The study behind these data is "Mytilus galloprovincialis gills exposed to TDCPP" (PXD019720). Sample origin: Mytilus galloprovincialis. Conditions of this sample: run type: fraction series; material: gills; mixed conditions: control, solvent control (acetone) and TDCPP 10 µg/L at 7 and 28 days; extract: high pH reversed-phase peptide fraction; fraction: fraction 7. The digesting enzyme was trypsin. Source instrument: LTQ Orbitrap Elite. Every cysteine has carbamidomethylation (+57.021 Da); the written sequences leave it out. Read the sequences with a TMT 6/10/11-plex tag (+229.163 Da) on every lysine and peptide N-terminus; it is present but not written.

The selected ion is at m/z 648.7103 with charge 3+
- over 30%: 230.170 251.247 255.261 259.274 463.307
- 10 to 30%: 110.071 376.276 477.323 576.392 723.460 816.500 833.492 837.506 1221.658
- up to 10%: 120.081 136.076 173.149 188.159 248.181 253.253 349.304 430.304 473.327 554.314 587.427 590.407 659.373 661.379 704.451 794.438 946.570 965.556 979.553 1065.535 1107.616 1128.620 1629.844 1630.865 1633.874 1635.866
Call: KNDYQNFLSK 99%
Formula: C80[13C]12H145N18[15N]3O24
Theoretical neutral mass: 1943.1085 Da
Error: +0.3 ppm
Matched intensity: 36%
Bond coverage: 8 of 9
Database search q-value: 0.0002
Organism: Mytilus galloprovincialis
Precursor neutral mass: 1943.109 Da
Order taken from the database: N2-D3
Peak annotations: 376.276: y1; 463.307: y2; 576.392: y3; 723.460: y4; 837.506: y5; 965.556: y6; 1128.620: y7; 587.427: b1; 816.500: b3; 979.553: b4; 1107.616: b5; 554.314: b5^2+; 1221.658: b6; 120.081: F immonium; 136.076: Y immonium; 230.170: tag ion